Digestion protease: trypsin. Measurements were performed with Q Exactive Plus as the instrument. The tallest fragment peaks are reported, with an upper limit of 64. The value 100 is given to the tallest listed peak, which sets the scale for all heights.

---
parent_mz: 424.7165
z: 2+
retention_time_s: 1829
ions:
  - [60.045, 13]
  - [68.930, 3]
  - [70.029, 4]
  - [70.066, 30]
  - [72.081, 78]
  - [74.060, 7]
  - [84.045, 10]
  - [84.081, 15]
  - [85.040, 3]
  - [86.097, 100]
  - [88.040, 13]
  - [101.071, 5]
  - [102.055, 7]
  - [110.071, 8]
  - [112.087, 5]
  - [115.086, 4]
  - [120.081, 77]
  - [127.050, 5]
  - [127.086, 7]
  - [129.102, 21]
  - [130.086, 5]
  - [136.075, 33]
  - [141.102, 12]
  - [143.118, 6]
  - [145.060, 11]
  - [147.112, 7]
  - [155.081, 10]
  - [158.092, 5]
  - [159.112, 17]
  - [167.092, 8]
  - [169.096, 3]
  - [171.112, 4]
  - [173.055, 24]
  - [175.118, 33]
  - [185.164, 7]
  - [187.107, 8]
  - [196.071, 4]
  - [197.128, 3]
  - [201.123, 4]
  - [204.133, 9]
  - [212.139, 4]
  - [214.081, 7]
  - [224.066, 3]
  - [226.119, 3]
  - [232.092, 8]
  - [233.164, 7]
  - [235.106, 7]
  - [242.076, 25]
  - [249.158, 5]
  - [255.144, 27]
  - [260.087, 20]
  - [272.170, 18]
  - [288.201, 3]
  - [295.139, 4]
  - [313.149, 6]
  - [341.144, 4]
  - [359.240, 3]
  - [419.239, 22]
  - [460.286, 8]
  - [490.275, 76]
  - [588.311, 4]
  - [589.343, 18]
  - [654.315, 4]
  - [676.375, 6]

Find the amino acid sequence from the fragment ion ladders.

The precursor is at m/z 424.7165, its charge is 2+, and its neutral mass is 847.418 Da.

y-ion ladder, read starting at the C-terminus, from H2O plus a proton (19.018):
y1 175.118: +156.100 = R
y2 272.170: +97.052 = P
y3 419.239: +147.069 = F
y4 490.275: +71.036 = A
y5 589.343: +99.068 = V
y6 676.375: +87.032 = S
MH+ - last y ion: 172.05 = a gap that could be D + G

The b series is read from the N-terminus and starts from a proton (1.007):
b2 173.055: +172.048 = a gap that could be D + G
b3 260.087: +87.032 = S

Partial sequence: (172.048 Da)SVAFPR.

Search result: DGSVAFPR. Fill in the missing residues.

DG weighs 172.048, for the gap of 172.048.
The whole peptide comes to 847.419 Da, against 847.418 measured.

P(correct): 0.99
Assignments: y1 +R = 175.12 | y2 +P = 272.17 | y3 +F = 419.24 | y4 +A = 490.28 | y5 +V = 589.34 | y6 +S = 676.38 | b2 +DG = 173.06 | b3 +S = 260.09 | y1-NH3 = 158.09 | y2-NH3 = 255.14 | b3-H2O = 242.08 | b4-H2O = 341.14 | a1 = 88.04 | a2 = 145.06 | a3 = 232.09 | int VA-CO = 143.12 | int SV-CO = 159.11 | int SV-H2O = 169.10 | int VA = 171.11 | int SV = 187.11 | immonium S = 60.05 | immonium P = 70.07 | immonium V = 72.08 | immonium R-NH3 = 112.09 | immonium F = 120.08